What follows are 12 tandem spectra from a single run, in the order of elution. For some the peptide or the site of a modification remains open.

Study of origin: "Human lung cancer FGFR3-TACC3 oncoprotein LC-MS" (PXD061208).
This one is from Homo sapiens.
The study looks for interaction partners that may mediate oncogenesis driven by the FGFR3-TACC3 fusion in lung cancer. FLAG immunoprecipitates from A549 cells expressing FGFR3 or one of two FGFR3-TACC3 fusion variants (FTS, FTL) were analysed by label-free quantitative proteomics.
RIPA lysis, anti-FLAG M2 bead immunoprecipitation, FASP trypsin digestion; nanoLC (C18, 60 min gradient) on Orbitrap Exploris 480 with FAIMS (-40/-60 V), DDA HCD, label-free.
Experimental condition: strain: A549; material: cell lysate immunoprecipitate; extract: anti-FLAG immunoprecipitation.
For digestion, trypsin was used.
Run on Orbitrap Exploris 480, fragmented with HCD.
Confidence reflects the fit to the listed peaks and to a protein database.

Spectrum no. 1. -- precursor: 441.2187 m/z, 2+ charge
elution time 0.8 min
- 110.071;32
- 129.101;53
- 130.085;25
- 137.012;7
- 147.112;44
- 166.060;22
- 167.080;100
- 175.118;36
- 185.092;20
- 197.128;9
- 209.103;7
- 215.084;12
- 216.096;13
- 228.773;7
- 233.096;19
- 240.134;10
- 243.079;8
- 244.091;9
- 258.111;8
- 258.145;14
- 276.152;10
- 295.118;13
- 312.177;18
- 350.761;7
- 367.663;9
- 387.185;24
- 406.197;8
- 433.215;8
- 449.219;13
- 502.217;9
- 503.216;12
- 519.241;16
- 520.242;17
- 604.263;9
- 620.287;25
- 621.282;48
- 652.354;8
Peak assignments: -
Best hit: no confident match

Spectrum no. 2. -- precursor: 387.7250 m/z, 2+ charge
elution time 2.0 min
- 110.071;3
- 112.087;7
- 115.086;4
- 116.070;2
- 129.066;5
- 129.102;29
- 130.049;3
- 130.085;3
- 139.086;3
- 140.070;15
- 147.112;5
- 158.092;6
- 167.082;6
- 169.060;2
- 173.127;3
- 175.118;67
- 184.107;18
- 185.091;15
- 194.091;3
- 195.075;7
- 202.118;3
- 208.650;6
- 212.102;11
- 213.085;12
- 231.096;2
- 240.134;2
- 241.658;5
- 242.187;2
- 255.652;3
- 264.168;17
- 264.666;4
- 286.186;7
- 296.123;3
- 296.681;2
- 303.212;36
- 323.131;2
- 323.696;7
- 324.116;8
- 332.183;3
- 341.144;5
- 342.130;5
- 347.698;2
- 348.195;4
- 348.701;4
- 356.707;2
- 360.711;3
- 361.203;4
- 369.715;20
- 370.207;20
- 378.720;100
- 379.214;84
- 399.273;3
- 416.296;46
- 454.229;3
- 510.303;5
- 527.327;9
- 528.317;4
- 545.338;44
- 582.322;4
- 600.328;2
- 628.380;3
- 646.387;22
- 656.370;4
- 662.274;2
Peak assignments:
175.118	y1+
416.296	y3+
545.338	y4+
646.387	y5+
323.696	y5++
129.066	b2+
600.328	b6+
158.092	y1-NH3+
399.273	y3-NH3+
527.327	y4-H2O+
264.168	y4-H2O++
628.380	y5-H2O+
212.102	b3-H2O+
341.144	b4-H2O+
582.322	b6-H2O+
202.118	a3+
378.720	p-H2O++
379.214	p-NH3++
213.085	int TE-H2O
231.096	int TE
242.187	int KL
112.087	imm. R-NH3
Best hit: AGTEKLR
Posterior probability: 35%
Next best: another sequence or form 65%

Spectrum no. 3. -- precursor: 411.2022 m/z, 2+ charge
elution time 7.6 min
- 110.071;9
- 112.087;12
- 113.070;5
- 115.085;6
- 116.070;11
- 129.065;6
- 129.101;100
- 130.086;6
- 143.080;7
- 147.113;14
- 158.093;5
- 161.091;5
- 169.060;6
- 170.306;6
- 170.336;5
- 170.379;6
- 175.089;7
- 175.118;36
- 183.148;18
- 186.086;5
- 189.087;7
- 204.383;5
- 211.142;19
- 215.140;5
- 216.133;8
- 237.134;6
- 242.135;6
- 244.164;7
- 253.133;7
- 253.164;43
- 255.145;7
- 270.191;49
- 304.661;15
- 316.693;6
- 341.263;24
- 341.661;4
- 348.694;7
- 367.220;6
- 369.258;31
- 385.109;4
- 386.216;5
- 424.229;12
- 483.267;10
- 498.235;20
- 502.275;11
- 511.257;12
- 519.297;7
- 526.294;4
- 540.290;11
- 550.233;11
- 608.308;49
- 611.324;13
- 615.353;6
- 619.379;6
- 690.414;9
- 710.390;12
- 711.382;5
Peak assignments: -
Best hit: no reliable match

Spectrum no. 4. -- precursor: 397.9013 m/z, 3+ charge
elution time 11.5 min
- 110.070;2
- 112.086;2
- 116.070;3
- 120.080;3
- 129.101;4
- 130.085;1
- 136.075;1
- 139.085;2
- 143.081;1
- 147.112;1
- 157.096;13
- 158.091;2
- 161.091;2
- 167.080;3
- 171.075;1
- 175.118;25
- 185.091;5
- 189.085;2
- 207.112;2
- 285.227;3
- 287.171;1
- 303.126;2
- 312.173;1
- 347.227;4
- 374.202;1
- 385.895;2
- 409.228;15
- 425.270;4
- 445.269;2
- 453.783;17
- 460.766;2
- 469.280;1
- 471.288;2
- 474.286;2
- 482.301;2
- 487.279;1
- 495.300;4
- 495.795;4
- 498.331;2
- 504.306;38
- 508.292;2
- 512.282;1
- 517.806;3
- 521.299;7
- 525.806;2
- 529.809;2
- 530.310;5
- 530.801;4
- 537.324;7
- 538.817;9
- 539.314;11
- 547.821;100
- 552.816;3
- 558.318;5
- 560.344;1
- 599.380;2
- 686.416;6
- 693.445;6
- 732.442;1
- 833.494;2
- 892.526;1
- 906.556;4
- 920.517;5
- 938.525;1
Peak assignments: -
Best hit: no confident match

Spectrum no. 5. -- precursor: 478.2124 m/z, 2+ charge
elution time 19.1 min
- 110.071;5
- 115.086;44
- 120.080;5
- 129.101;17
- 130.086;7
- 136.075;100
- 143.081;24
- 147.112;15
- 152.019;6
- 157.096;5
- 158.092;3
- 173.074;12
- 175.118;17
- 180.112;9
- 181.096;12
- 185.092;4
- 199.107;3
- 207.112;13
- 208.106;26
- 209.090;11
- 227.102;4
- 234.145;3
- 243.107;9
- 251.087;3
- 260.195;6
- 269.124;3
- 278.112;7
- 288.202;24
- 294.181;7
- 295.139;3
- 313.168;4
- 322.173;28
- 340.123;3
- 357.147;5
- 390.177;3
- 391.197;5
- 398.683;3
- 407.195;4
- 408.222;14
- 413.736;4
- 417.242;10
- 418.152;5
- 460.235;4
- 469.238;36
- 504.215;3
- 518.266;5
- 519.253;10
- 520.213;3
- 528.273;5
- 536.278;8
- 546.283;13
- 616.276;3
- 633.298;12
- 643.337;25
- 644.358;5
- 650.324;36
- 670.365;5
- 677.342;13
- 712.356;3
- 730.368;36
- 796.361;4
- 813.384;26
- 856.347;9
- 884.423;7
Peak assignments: -
Best hit: no peptide assigned

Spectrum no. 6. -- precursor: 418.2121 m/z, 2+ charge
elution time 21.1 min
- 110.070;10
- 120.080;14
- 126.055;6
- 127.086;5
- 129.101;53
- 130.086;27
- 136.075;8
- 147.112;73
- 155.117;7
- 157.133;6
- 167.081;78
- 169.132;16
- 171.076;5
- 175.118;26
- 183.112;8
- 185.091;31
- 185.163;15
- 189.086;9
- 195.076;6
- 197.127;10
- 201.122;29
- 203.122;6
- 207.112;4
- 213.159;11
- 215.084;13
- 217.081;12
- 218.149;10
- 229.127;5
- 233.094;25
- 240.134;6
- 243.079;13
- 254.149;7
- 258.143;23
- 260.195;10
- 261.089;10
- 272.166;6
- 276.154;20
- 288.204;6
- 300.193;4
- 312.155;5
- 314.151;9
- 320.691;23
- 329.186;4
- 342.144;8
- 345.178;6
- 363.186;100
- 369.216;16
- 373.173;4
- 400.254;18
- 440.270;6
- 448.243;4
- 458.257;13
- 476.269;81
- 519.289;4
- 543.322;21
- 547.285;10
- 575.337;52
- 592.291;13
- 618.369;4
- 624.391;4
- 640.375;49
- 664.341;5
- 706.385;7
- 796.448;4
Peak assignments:
147.112	y1+
276.154	y2+
363.186	y3+
476.269	y4+
575.337	y5+
261.089	b2+
129.101	y1-H2O+
130.086	y1-NH3+
258.143	y2-H2O+
345.178	y3-H2O+
458.257	y4-H2O+
243.079	b2-H2O+
342.144	b3-H2O+
233.094	a2+
183.112	int LS-H2O
185.163	int VL-CO
189.086	int SE-CO
201.122	int LS
213.159	int VL
217.081	int SE
Best hit: EMVLSEK
Posterior probability: 98%
Bond coverage: 5 of 6
Residues whose order the peaks leave open: E1-M2

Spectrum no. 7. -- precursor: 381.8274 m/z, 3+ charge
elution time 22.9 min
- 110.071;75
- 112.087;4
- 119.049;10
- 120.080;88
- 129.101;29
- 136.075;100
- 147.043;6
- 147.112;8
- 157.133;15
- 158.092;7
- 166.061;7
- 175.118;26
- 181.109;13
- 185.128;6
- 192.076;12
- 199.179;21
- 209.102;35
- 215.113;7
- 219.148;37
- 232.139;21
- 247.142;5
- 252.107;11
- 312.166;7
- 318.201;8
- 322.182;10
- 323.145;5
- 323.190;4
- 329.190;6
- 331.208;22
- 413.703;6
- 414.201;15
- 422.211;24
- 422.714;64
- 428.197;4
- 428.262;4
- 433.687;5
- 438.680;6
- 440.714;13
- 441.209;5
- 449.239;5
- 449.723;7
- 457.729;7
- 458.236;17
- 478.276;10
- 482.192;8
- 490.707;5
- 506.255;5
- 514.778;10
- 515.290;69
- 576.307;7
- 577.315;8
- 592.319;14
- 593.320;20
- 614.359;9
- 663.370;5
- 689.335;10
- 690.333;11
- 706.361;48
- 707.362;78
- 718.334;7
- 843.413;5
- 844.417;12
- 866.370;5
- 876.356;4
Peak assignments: -
Best hit: unidentified

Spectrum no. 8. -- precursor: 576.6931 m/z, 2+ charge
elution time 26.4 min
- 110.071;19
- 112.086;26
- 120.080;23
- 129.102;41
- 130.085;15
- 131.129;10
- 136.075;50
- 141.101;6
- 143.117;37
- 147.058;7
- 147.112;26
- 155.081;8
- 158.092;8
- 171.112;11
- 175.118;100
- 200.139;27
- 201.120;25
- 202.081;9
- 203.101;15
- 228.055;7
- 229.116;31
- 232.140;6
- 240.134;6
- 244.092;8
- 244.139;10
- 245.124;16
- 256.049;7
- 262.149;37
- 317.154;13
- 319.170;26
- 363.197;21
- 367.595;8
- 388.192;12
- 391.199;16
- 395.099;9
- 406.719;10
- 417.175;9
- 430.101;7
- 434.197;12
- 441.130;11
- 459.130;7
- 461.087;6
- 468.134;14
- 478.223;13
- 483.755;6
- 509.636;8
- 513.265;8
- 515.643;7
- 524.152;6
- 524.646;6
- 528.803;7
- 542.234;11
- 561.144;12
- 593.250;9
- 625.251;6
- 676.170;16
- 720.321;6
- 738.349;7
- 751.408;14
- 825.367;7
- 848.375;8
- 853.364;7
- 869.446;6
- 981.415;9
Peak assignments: -
Best hit: not identified

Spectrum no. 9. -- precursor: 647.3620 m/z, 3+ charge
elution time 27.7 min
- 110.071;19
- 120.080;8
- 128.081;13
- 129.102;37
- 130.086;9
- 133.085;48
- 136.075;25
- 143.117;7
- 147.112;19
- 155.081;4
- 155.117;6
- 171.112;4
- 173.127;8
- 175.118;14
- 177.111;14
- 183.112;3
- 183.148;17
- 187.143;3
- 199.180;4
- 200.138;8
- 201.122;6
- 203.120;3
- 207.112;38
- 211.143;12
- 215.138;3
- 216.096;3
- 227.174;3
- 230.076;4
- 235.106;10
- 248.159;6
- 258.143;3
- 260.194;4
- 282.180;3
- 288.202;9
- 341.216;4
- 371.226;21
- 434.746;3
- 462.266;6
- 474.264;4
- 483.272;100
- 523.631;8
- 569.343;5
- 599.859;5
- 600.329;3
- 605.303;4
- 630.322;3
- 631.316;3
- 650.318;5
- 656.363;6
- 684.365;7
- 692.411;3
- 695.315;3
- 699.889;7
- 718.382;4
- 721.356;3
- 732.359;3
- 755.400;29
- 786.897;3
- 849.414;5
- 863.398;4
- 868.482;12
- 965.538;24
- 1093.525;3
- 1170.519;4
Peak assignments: -
Best hit: unidentified

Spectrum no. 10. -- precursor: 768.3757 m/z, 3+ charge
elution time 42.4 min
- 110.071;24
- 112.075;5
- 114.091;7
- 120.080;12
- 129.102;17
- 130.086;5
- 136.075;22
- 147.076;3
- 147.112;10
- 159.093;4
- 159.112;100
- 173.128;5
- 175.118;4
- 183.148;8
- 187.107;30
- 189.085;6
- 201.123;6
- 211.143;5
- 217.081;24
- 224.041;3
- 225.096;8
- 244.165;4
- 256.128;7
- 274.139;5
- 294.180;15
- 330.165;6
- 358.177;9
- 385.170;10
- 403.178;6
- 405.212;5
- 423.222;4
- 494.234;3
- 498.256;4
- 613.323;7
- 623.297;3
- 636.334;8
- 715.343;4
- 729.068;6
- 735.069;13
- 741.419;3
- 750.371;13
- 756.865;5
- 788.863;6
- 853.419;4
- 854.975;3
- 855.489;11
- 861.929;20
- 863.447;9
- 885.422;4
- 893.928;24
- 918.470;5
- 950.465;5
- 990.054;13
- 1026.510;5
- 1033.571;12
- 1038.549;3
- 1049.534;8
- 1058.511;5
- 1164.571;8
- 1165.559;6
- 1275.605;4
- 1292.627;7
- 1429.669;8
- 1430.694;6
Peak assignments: -
Best hit: unassigned

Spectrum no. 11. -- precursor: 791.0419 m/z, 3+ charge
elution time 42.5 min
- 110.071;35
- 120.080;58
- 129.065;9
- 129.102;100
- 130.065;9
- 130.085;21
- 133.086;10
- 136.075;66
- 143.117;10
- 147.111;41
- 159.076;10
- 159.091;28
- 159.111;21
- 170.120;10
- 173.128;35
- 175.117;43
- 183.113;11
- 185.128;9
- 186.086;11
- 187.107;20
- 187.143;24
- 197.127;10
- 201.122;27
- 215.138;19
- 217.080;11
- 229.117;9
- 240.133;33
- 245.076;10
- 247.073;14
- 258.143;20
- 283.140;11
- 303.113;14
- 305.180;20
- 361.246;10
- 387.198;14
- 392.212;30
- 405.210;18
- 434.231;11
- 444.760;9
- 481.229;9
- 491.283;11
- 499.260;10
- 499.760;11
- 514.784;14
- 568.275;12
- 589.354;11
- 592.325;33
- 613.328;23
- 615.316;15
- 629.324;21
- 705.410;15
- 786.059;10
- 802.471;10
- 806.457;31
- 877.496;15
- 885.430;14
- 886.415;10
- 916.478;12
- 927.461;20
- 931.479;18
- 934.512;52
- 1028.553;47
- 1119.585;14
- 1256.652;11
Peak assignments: -
Best hit: no reliable match

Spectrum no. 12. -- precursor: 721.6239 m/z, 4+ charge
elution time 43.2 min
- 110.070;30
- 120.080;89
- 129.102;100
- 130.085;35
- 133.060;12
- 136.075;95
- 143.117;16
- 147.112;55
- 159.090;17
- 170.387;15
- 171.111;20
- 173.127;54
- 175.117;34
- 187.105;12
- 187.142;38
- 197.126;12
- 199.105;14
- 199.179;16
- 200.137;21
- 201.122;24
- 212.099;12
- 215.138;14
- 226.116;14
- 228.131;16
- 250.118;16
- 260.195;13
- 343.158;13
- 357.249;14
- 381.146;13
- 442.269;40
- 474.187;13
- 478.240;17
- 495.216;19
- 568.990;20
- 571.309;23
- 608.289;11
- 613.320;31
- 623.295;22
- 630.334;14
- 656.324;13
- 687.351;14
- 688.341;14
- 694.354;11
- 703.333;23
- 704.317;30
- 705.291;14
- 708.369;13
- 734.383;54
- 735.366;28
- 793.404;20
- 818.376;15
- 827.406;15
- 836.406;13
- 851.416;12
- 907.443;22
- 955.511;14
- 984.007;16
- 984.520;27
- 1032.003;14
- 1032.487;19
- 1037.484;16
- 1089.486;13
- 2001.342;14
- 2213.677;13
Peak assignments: -
Best hit: no confident match